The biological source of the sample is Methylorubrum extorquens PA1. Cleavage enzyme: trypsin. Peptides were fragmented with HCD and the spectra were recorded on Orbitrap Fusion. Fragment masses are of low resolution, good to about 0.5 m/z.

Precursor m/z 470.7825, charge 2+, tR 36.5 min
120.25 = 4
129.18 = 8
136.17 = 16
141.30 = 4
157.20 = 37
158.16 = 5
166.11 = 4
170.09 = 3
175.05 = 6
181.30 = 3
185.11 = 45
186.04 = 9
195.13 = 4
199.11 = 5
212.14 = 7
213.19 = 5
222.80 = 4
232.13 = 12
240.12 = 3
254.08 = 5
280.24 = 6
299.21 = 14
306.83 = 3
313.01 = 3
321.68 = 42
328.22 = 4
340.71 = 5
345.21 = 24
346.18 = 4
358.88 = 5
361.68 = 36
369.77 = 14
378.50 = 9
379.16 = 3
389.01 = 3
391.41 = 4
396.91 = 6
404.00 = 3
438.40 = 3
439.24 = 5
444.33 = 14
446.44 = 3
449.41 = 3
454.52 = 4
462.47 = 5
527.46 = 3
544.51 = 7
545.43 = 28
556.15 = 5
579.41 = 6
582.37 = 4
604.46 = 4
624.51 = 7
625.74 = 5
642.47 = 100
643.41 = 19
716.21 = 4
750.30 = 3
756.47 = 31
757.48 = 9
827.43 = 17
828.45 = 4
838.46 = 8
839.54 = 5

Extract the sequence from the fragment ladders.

Given a precursor m/z of 470.7825 and a charge of 2+, the neutral mass equals 939.550 Da.

y series from the C-terminal end, starting value H2O + H+ (19.018):
y1 175.05: +156.03 = R
y2 232.13: +57.08 = G
y3 345.21: +113.08 = L/I
y4 444.33: +99.12 = V
y5 545.43: +101.10 = T
y6 642.47: +97.04 = P
y7 756.47: +114.00 = N
y8 827.43: +70.96 = A
What remains between the final y ion and the whole peptide (MH+)? 113.13 = L/I

b series read N-terminus first; origin at a proton (1.007):
b2 185.11: +184.10 = a gap (could be A + L/I, or P + S, in either order)
b3 299.21: +114.10 = N

IANPTVLGR, calculated mass 939.550 Da, is the peptide that was matched. The ladders do not distinguish L from I.

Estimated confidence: 99%
Marked peaks: 157.20 [a2] | 175.05 [y1] | 185.11 [b2] | 232.13 [y2] | 299.21 [b3] | 321.68 [y6++] | 328.22 [y3-NH3] | 345.21 [y3] | 369.77 [y7-H2O++] | 444.33 [y4] | 527.46 [y5-H2O] | 545.43 [y5] | 579.41 [b6-NH3] | 624.51 [y6-H2O] | 642.47 [y6] | 643.41 [y6 iso1] | 756.47 [y7] | 757.48 [y7 iso1] | 827.43 [y8] | 828.45 [y8 iso1]